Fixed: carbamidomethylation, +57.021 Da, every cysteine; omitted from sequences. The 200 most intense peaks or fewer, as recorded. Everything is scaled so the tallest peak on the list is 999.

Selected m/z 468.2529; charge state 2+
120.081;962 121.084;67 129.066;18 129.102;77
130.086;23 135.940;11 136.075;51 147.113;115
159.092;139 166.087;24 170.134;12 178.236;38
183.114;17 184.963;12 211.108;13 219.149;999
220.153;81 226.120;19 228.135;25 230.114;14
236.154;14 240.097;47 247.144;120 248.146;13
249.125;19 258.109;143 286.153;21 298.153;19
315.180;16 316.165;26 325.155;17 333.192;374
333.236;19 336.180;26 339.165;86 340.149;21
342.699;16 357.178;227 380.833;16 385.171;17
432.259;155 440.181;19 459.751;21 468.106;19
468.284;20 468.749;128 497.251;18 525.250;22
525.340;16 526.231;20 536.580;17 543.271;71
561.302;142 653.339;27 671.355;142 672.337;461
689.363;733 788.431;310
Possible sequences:
1. FVQEVWK | confident, 99%
Calculated mass: 934.4913 Da
Bonds covered: 6 of 6
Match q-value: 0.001
Protein: valine--tRNA ligase (LOC113505078, A0A7E5WSX0)
Protein's organism: Trichoplusia ni
Observed mass: 934.491 Da
Stretches of unproven order: none
Annotation: [(120.081, "immonium F"), (121.084, "immonium F isotope"), (129.102, "y1-H2O"), (130.086, "y1-NH3"), (147.113, "y1"), (159.092, "immonium W"), (219.149, "a2"), (220.153, "a2 isotope"), (228.135, "internal VQ"), (230.114, "internal QE-CO"), (240.097, "internal QE-H2O"), (247.144, "b2"), (248.146, "b2 isotope"), (258.109, "internal QE"), (286.153, "internal VW"), (315.180, "y2-H2O"), (316.165, "y2-NH3"), (333.192, "y2"), (336.180, "y5-H2O^2"), (339.165, "internal VQE-H2O"), (357.178, "internal VQE"), (432.259, "y3"), (561.302, "y4"), (671.355, "y5-H2O"), (672.337, "y5-NH3"), (689.363, "y5"), (788.431, "y6")]

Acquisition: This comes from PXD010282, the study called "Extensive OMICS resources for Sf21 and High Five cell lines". The study's record names Spodoptera frugiperda and Trichoplusia ni. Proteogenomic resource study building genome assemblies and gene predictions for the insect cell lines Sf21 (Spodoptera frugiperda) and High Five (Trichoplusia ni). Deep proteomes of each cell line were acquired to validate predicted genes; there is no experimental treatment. Recorded for this sample: strain: High Five; material: cells; extract: tryptic peptides, high pH reversed-phase prefractionated; method: MaxQuant Andromeda peak list, HCD FTMS. Digest: trypsin. The software merged each recognised isotope cluster into one peak at charge 1.